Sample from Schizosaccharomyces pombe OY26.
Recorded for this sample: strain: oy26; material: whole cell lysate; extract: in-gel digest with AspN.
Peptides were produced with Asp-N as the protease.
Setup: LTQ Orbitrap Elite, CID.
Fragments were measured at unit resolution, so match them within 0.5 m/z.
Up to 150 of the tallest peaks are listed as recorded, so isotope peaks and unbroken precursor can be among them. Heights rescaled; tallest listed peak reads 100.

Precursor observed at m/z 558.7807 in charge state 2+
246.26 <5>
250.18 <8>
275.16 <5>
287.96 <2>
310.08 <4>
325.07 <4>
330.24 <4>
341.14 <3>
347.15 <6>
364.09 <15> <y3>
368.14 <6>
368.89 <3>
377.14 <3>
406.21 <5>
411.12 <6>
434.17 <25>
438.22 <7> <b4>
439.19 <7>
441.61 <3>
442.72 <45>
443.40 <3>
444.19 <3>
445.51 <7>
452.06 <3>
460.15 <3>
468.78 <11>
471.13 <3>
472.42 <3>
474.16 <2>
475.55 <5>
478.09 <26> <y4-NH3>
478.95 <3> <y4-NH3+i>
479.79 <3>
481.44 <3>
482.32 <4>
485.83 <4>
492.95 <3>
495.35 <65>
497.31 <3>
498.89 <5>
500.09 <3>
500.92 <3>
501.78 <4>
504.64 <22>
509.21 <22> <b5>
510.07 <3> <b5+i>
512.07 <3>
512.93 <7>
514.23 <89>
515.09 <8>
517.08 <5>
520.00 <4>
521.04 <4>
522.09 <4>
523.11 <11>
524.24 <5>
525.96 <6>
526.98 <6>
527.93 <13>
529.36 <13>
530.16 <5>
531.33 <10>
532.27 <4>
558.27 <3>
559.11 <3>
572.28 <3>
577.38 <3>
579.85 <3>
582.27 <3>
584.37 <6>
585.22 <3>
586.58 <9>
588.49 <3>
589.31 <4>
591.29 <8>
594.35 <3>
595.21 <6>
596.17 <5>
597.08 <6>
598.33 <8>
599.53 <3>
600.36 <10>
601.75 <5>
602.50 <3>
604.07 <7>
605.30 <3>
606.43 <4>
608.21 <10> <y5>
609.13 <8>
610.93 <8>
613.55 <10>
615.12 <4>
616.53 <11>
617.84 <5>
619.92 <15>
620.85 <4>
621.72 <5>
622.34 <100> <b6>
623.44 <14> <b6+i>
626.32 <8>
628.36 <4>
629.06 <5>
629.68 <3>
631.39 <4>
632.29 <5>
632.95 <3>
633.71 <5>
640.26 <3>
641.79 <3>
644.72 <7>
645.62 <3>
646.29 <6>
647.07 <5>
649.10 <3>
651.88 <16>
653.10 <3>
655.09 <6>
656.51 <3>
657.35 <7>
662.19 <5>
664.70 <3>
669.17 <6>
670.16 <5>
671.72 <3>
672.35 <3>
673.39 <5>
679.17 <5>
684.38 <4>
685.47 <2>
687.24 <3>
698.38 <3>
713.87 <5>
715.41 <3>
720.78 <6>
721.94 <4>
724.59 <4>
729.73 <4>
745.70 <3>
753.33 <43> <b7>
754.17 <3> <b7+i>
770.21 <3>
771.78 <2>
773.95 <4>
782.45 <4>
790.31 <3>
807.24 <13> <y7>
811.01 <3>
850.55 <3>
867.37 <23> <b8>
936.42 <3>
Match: LPVQAIMNC[Carbamidomethyl]A
Confidence in the match: 99%
Modified residues: carbamidomethylation on C9; Calculated mass: 1115.5467 Da; Precursor mass error: +0.1 ppm; Matched intensity: 24%; Bond coverage: 6 of 9; Protein: Large ribosomal subunit protein uL14A (rpl2301, P0CT60); Protein's organism: Schizosaccharomyces pombe; Measured neutral mass: 1115.547 Da; Peptide ends: one end was not made by the enzyme; Residues the ladder does not order: L1-V3, C9-A10